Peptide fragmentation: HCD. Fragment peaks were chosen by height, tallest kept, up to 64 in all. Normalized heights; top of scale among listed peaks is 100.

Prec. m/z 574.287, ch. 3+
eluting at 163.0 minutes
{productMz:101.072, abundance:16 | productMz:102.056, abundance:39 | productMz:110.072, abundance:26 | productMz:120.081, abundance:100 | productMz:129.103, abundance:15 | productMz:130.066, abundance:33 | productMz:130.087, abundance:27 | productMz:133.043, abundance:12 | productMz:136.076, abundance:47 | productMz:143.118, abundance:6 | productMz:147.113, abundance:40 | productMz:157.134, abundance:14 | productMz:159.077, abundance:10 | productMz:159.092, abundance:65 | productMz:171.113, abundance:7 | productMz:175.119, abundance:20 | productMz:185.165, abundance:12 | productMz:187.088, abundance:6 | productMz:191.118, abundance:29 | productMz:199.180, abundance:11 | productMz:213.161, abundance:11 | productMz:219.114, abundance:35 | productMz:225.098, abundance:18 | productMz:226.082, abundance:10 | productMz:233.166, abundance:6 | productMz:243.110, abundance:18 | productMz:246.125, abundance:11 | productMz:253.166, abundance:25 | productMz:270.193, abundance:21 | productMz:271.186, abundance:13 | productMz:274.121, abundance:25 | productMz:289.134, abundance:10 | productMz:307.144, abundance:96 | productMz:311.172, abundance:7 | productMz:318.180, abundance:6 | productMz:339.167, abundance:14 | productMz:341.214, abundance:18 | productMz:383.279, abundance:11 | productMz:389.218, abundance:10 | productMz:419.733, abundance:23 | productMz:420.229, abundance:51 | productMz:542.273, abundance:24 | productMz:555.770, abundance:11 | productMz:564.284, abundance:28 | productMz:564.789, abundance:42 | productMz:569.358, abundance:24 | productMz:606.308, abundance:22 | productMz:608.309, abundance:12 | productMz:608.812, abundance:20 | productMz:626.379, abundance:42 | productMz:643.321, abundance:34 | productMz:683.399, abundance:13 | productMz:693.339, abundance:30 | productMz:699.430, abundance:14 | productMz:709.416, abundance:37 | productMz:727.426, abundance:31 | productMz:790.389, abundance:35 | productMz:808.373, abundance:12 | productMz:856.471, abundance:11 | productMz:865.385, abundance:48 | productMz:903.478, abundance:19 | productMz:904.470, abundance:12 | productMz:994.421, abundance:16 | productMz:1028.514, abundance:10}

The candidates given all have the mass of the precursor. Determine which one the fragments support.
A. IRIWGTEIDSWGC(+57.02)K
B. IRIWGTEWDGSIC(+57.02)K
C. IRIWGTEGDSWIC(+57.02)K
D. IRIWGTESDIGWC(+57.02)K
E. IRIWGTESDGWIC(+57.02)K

C, i.e. IRIWGTEGDSWIC(+57.02)K. Tally of matched b and y ions: 10 for A, 12 for B, 14 for C, 10 for D and 12 for E.

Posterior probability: 99%
Ion assignments: 307.144 [y2], 159.092 [imm. W], 420.229 [y3], 865.385 [y7], 626.379 [b5], 147.113 [y1], 102.056 [imm. E], 709.416 [b6-H2O], 727.426 [b6], 693.339 [y5], 130.087 [y1-NH3], 274.121 [int. SW], 253.166 [b2-NH3], 569.358 [b4], 419.733 [b7-H2O++], 606.308 [y4], 270.193 [b2], 129.103 [y1-H2O], 699.430 [a6], 808.373 [y6], 133.043 [imm. C(cam)], 856.471 [b7], 246.125 [int. SW-CO], 383.279 [b3], 1028.514 [b9], 289.134 [y2-H2O], 159.077 [int. GT]